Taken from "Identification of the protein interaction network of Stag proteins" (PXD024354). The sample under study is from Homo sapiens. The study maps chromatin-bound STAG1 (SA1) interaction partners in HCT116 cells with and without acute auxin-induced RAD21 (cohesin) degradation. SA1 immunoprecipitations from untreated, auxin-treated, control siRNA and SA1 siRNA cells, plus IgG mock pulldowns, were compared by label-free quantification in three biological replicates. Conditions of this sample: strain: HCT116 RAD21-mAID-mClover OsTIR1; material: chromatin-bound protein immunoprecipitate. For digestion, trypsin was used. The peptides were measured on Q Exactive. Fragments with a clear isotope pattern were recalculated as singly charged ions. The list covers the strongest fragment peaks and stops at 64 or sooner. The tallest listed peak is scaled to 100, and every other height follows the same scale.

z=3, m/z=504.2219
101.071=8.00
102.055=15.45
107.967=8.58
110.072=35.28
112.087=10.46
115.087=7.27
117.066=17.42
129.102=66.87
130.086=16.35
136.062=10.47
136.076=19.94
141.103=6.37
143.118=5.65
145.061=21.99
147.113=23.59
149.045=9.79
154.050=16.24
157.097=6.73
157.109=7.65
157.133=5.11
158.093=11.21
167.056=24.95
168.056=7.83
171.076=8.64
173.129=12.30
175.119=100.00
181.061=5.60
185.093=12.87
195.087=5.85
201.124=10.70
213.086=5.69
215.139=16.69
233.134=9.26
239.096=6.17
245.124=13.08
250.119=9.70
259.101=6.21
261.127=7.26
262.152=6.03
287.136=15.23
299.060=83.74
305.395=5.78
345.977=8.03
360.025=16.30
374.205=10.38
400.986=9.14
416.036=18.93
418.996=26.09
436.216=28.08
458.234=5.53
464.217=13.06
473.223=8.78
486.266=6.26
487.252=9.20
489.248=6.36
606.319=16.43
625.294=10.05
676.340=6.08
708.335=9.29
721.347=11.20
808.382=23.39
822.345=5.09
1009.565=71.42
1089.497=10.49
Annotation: y1 = 175.12 | y2 = 262.15 | y4 = 436.22 | y6 = 606.32 | y7 = 721.35 | y8 = 808.38 | y9²⁺ = 473.22 | y11 = 1089.50 | b2 = 145.06 | b3 = 259.10 | y1-H2O = 157.11 | y1-NH3 = 158.09 | y2-NH3 = 245.12 | y9-H2O²⁺ = 464.22 | a2 = 117.07 | immonium H = 110.07 | immonium R-NH3 = 112.09 | immonium Y = 136.08
Peptide: SGNYSGHSDGISSSR (prob. 0.99)
Mods: none | Elemental formula: C59H91N21O26 | Monoisotopic mass: 1509.6444 Da | Backbone bonds with an ion: 10 of 14 | Protein: Rho GTPase-activating protein 21 (ARHGAP21, Q5T5U3) | Stretches of unproven order: S1-G2, S5-G6, G10-I11